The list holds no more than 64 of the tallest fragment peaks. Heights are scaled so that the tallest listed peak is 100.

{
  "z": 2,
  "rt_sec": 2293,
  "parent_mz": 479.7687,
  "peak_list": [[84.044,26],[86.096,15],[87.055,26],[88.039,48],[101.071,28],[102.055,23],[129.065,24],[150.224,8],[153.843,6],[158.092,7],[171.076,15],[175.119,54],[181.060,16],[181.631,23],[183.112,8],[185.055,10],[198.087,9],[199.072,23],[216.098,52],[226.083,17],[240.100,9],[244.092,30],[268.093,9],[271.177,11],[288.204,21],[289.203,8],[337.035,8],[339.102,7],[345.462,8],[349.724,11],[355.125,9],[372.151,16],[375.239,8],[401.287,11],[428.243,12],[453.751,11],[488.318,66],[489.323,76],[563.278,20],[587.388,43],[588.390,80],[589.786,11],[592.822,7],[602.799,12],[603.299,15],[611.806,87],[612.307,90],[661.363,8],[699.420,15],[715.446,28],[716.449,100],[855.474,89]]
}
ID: NEQVSLIR (99%)
Modified residues: none
Chemical formula: C40H71N13O14
Theoretical neutral mass: 957.5243 Da
Error: -1.6 ppm
Matched intensity: 35%
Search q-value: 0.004
Observed mass: 957.523 Da
Ions assigned:
* 488.32 = y4
* 175.12 = y1
* 216.10 = a2
* 587.39 = y5
* 244.09 = b2
* 101.07 = imm Q
* 715.45 = y6
* 87.06 = a1
* 84.04 = imm E-H2O
* 102.06 = imm E
* 288.20 = y2
* 226.08 = b2-H2O
* 372.15 = b3
* 86.10 = imm L/I
* 401.29 = y3
* 271.18 = y2-NH3
* 355.13 = b3-NH3
* 158.09 = y1-NH3

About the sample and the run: The sample under study is from Arabidopsis thaliana. Experimental condition: genotype: DCS2 overexpression (YFP tag); treatment: immunoprecipitation bait DCS2 (YFP tag). Enzyme used for proteolysis: trypsin. The fragmentation method was HCD, and the measurements were made on Orbitrap Fusion.